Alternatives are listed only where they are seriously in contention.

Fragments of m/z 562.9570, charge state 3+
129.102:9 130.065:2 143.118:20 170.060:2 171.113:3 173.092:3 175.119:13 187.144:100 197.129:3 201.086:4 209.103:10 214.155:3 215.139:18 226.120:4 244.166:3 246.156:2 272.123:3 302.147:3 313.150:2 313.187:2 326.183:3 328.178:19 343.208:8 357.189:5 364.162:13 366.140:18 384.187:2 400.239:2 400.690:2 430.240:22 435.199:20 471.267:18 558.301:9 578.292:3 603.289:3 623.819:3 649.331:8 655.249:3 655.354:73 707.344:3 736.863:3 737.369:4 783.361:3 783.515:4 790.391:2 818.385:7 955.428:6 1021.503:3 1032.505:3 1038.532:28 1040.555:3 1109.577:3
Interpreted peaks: 175.119 y1, 187.144 a2, 197.129 b2-H2O, 209.103 HA internal, 215.139 b2, 226.120 QP internal, 246.156 y2, 313.150 SQP internal, 326.183 y3-NH3, 328.178 y6++, 343.208 y3, 364.162 PEH internal, 384.187 PASQ internal, 430.240 y4, 435.199 PEHA internal, 558.301 y5, 578.292 b5, 603.289 PEHAPA internal, 623.819 y12++, 649.331 b6, 655.354 y6, 736.863 y14++, 737.369 y14++ isotope, 1021.503 y10-NH3, 1032.505 b10, 1038.532 y10, 1109.577 y11
Leading candidate: TLPEHAPASQPQSPAR
Match probability: 99%
Runners-up: nothing close
Molecular formula: C72H115N23O24 | Monoisotopic mass: 1685.8485 Da | Intensity explained: 74% | Backbone bonds with an ion: 10 of 15 | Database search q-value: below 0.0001 | Residues whose order the peaks leave open: T1-L2, P3-E4, P7-Q10

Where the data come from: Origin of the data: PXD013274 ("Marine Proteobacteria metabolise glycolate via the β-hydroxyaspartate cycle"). Source organism: Paracoccus denitrificans PD1222. Protease: trypsin. Acquired on Q Exactive.